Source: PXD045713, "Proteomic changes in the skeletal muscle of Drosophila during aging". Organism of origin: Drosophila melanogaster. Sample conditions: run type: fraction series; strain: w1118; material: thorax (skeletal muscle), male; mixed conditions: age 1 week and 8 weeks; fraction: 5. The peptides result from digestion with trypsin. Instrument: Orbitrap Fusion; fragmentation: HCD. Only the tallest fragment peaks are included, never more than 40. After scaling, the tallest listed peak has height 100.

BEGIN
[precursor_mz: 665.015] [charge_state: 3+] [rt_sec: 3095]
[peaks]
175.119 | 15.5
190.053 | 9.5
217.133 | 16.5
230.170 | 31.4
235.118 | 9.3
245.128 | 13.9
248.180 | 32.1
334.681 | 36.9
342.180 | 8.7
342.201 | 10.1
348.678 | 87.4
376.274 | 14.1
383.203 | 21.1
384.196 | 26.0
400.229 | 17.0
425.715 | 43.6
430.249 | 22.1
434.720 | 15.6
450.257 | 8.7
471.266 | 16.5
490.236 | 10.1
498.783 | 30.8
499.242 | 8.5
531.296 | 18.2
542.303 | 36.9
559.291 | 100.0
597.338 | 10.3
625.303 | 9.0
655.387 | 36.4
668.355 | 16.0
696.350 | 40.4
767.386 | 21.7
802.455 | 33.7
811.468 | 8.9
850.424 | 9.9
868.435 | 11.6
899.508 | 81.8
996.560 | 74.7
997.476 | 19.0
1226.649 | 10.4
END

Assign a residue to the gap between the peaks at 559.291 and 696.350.
The gap equals 137.059 and corresponds to histidine (H), which has a residue mass of 137.059.

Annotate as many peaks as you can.
ion	m/z
y1	175.12
y3	400.23
y4	471.27
y5	542.30
y6	655.39
y7	802.46
y8	899.51
y8++	450.26
y9	996.56
y9++	498.78
y11	1226.65
b2	430.25
b3	559.29
b4	696.35
b4++	348.68
b5	767.39
b5++	384.20
b6	868.44
b6++	434.72
b7	997.48
b7++	499.24
y3-NH3	383.20
b6-H2O	850.42
b6-H2O++	425.72
b7-H2O++	490.24
a3	531.30
a4	668.36
int. PF-CO	217.13
int. PF	245.13
int. PPF	342.18
int. PPFLAA	597.34
whole tag	230.17

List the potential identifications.
[TMT6plex]-AEEHATEPPFLAAPQR
P(correct): 0.99
Other candidates: none

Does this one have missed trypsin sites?
No.

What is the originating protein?
Protein stoned-A (stnA, Q24211), residues 488 to 503.

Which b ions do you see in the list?
b2, b3, b4, b5, b6 and b7.

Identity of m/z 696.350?
m/z 696.350: b4, the first 4 residues (AEEH), charge 1+.